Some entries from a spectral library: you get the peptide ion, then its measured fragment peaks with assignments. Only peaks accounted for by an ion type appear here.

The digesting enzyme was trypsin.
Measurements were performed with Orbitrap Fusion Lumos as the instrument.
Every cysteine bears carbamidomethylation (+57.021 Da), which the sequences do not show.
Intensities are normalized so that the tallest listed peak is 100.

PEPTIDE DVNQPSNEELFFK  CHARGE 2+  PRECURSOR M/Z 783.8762
147.112 29 y1
187.107 53 a2
215.102 23 b2
294.181 19 y2
329.145 17 b3
441.249 15 y3
554.336 12 y4
1013.491 13 y8
1110.549 100 y9
Match probability: 99%